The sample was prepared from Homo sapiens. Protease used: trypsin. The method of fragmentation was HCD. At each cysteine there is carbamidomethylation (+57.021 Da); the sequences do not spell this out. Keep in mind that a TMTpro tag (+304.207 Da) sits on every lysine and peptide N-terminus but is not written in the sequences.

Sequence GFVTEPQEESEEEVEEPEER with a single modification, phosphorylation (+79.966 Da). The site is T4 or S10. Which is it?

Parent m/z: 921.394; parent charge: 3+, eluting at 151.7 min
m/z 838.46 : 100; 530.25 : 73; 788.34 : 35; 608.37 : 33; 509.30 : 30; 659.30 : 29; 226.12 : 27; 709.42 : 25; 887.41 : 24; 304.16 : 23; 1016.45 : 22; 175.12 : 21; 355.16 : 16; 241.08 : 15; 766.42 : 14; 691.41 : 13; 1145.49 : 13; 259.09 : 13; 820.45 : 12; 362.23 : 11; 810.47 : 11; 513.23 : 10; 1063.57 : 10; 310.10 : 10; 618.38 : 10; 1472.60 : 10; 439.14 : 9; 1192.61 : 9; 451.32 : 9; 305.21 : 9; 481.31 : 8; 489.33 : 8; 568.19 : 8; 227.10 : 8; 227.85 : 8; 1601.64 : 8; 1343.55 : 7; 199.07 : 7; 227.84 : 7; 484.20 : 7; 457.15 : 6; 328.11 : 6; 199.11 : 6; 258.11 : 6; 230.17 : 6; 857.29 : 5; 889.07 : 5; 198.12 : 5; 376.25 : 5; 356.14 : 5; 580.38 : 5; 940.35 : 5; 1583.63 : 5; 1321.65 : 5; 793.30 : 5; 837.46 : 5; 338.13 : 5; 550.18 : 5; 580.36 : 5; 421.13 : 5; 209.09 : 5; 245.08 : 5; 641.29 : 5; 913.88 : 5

Looking at b4 at 709.42, b5 at 838.46 and b7 at 1063.57, the match is with S10, not with T4. Site = S10; peptide = GFVTEPQEES[Phospho]EEEVEEPEER.

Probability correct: 90%
Peak annotations:
y1 175.12
internal-PQ-CO 198.12
internal-EP-CO 199.11
internal-EP-H2O 209.09
internal-PQ 226.12
internal-EP 227.10
internal-EE-H2O 241.08
internal-QE 258.11
internal-EE 259.09
y2 304.16
cleaved tag 305.21
internal-EEP-H2O 338.13
internal-EPQ 355.16
internal-EEP 356.14
b1 362.23
a2 481.31
internal-EPQE 484.20
b2 509.30
y4-NH3 513.23
y4 530.25
a3 580.38
b3 608.37
y5-H2O 641.29
y5 659.30
b4-H2O 691.41
b4 709.42
y6 788.34
a5 810.47
b5-H2O 820.45
b5 838.46
y7 887.41
y15-H3PO4^2 913.88
y8 1016.45
b7 1063.57
y9 1145.49
b8 1192.61
b9 1321.65
y11-H3PO4 1343.55
y12-H3PO4 1472.60
y13-H3PO4 1601.64